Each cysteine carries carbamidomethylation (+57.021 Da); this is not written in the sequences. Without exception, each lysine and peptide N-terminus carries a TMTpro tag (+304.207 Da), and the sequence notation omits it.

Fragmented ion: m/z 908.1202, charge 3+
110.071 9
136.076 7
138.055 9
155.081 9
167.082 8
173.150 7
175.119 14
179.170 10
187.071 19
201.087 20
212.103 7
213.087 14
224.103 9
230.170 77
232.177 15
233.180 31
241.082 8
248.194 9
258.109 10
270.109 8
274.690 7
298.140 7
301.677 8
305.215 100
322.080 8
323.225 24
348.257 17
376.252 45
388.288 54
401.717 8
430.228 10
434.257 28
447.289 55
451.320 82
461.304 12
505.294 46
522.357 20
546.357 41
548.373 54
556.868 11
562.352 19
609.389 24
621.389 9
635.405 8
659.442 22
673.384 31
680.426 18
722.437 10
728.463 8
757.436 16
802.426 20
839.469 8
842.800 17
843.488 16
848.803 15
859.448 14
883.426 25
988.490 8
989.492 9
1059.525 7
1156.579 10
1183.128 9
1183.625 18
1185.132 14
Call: AAVLS(ph)DS(ph)EDEEKASAK
Confidence: 0.99
Lower-ranked matches: none
Elemental formula: C91[13C]21H189N21[15N]6O45P2
Calculated mass: 2721.3333 Da
Share of listed intensity explained: 36%
Protein: Protein IWS1 homolog (IWS1, Q96ST2)
Protein positions: 394-409
What each peak is:
305.215 intact tag
348.257 a1
376.252 b1
447.289 b2
451.320 y1
522.357 y2
546.357 b3
556.868 y5 2+
609.389 y3
621.389 y6 2+
659.442 b4
680.426 y4
728.463 b5-H3PO4
843.488 b6-H3PO4

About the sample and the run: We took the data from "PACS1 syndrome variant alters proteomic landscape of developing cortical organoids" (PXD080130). The sample was obtained from Homo sapiens. Sample conditions: material: cortical organoids. Proteolysis was carried out with trypsin. Instrument: Orbitrap Fusion Lumos (fragmentation by HCD).